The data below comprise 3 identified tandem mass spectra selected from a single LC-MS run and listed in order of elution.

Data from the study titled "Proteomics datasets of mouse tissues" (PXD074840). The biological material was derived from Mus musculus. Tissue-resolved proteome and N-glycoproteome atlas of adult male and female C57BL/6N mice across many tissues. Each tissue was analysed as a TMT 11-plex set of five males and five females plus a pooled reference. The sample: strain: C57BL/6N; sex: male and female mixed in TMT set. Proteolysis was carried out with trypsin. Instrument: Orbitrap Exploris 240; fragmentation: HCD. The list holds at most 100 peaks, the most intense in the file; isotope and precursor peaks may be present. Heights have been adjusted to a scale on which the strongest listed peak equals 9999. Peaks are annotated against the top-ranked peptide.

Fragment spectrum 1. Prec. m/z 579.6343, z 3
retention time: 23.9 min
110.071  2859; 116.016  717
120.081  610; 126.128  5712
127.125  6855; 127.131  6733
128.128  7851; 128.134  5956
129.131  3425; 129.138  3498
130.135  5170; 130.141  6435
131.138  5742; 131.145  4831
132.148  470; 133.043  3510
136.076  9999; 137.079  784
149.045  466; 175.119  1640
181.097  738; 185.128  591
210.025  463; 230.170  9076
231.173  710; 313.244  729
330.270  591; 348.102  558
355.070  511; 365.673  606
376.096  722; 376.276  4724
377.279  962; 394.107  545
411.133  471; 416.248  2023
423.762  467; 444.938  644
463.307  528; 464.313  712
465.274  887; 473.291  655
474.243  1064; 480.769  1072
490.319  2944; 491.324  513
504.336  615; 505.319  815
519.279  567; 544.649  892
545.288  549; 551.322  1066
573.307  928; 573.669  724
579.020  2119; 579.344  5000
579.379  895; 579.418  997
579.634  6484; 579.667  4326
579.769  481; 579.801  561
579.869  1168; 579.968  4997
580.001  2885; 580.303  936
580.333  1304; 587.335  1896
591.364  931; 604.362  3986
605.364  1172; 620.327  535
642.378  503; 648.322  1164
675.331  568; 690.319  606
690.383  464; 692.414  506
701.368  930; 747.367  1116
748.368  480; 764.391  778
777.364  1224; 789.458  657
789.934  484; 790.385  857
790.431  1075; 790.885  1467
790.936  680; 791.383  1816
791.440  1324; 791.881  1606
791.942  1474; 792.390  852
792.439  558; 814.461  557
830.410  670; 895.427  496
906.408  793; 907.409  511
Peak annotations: y1 at 376.276, y5 2+ at 416.248, y6 2+ at 480.769, y7 2+ at 545.288, y9 2+ at 675.331, b3 at 519.279, b4 at 648.322, b5 at 777.364, b6 at 906.408, y2-H2O at 473.291, y5-NH3 at 814.461, a4 at 620.327, precursor 3+ at 579.634, tag ion at 230.170, reporter ion at 126.128, reporter ion at 127.125, reporter ion at 127.131, reporter ion at 128.128, reporter ion at 128.134, reporter ion at 129.131, reporter ion at 129.138, reporter ion at 130.135, reporter ion at 130.141, reporter ion at 131.138, reporter ion at 131.145, reporter ion M+1 at 132.148, tag ion M+1 at 231.173, y1 M+1 at 377.279, b6 M+1 at 907.409
Proposed peptides:
#1 [TMT6plex]-SAMEEEPSRDK[TMT6plex], very high, 99%
Chemical formula: C66[13C]8H123N17[15N]2O26S | Precursor mass error: -0.3 ppm | Bonds covered: 6 of 10 | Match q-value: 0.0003 | Precursor neutral mass: 1735.881 Da | Residues whose order the peaks leave open: S1-A2, P7-D10

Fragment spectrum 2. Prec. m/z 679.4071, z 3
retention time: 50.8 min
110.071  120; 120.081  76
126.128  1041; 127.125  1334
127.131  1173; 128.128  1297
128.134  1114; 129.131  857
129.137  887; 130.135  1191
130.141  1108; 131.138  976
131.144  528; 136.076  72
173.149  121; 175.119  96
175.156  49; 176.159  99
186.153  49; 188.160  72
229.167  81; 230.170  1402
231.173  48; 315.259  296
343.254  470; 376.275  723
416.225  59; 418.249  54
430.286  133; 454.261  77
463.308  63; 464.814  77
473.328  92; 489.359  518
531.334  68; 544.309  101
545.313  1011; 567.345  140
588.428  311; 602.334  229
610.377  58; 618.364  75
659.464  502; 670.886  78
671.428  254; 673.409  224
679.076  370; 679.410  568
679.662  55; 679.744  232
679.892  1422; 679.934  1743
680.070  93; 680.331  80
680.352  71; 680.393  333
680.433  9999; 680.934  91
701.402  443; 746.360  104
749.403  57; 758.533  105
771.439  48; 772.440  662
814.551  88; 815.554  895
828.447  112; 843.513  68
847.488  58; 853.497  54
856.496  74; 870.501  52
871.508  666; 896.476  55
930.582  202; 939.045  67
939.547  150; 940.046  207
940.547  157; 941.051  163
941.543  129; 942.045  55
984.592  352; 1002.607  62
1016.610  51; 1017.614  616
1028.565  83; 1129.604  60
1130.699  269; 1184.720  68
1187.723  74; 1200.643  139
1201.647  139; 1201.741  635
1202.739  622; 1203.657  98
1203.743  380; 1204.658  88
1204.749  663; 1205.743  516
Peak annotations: y1 at 175.119, y13 2+ at 847.488, b1 at 343.254, a1 at 315.259, precursor-H2O 3+ at 673.409, precursor 3+ at 679.410, imm. F at 120.081, imm. Y at 136.076, tag ion at 230.170, reporter ion at 126.128, reporter ion at 127.125, reporter ion at 127.131, reporter ion at 128.128, reporter ion at 128.134, reporter ion at 129.131, reporter ion at 129.137, reporter ion at 130.135, reporter ion at 130.141, reporter ion at 131.138, reporter ion at 131.144, tag ion M+1 at 231.173, precursor 3+ M+1 at 679.744
Proposed peptides:
#1 [TMT6plex]-LK[TMT6plex]INQFYGAPTAVR, high, 90%
Chemical formula: C89[13C]8H156N22[15N]2O23 | Precursor mass error: +0.5 ppm | Bonds covered: 2 of 13 | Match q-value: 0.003 | Precursor neutral mass: 2035.199 Da | Residues whose order the peaks leave open: K2-V13

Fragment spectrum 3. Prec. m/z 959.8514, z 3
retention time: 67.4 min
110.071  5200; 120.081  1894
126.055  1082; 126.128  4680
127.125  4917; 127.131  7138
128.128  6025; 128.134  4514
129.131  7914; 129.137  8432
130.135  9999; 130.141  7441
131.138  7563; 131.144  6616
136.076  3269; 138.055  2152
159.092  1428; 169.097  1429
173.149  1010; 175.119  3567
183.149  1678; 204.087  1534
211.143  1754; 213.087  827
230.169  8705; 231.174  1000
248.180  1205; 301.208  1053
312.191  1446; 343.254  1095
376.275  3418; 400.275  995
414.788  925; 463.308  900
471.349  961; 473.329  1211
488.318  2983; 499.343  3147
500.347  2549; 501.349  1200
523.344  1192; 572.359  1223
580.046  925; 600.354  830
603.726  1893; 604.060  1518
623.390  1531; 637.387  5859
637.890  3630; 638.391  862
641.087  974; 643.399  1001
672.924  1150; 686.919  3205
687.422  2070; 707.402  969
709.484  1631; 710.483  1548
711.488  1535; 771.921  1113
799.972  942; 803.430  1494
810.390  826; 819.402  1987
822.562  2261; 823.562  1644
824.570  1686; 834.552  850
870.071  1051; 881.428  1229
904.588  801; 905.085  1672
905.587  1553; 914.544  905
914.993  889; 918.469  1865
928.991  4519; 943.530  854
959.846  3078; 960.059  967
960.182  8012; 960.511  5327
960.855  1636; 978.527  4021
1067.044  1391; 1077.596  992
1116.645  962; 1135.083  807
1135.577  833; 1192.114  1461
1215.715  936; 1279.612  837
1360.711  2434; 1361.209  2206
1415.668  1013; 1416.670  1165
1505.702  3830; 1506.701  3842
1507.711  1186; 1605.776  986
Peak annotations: y1 at 175.119, y4 at 488.318, y11 at 1279.612, y13 at 1505.702, b1 at 301.208, b4 at 572.359, b5 at 643.399, b6 at 803.430, b8 2+ at 637.387, b9 2+ at 686.919, b11 2+ at 799.972, precursor 3+ at 959.846, imm. W at 159.092, tag ion at 230.169, reporter ion at 126.128, reporter ion at 127.125, reporter ion at 127.131, reporter ion at 128.128, reporter ion at 128.134, reporter ion at 129.131, reporter ion at 129.137, reporter ion at 130.135, reporter ion at 130.141, reporter ion at 131.138, reporter ion at 131.144, tag ion M+1 at 231.174, b8 2+ M+1 at 637.890, b8 2+ M+2 at 638.391, b9 2+ M+1 at 687.422, precursor 3+ M+1 at 960.182, precursor 3+ M+2 at 960.511, y13 M+1 at 1506.701, y13 M+2 at 1507.711
Proposed peptides:
#1 [TMT6plex]-ASALAC[Carbamidomethyl]LK[TMT6plex]VPEANSSWMDTVIR, high, 90%
Chemical formula: C120[13C]8H211N31[15N]2O37S2 | Precursor mass error: +1.0 ppm | Bonds covered: 9 of 21 | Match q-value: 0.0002 | Precursor neutral mass: 2876.532 Da | Residues whose order the peaks leave open: S2-L4, L7-K8, P10-E11, A12-D18, T19-I21